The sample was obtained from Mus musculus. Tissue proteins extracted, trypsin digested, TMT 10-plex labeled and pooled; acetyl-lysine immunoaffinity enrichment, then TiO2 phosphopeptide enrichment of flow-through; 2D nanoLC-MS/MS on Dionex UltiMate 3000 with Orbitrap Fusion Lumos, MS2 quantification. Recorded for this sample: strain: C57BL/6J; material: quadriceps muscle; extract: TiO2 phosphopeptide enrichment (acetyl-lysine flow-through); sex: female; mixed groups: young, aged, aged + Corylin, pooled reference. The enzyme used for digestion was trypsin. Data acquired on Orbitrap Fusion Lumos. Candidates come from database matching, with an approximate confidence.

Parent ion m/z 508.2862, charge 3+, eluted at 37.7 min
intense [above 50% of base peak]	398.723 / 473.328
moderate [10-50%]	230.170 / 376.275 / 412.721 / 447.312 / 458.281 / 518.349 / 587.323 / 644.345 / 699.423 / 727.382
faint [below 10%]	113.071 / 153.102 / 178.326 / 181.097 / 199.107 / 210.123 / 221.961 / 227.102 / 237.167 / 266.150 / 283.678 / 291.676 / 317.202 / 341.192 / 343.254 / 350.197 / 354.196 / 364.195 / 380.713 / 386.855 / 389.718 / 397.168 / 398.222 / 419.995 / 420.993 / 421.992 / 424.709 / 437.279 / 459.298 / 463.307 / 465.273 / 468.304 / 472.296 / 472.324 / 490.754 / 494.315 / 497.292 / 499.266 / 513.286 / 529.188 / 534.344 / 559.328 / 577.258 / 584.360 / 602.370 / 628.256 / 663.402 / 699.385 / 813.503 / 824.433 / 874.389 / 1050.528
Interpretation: [TMT6plex]-LDEGT[Dehydrated]PPEPK[TMT6plex], probability 0.90
Calculated monoisotopic mass: 1521.8445 Da
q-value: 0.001
Protein: Talin 2 (Tln2, A0A1L1SQ51)
Fragment assignments:
376.275 y1
473.328 y2
237.167 y2 2+
602.370 y3
699.423 y4
343.254 b1
458.281 b2
587.323 b3
644.345 b4
727.382 b5
824.433 b6
1050.528 b8
584.360 y3-H2O
559.328 a3
699.385 a5
153.102 T[Dehydrated]P-CO internal
181.097 T[Dehydrated]P internal
199.107 PE-CO internal
227.102 PE internal
230.170 cleaved tag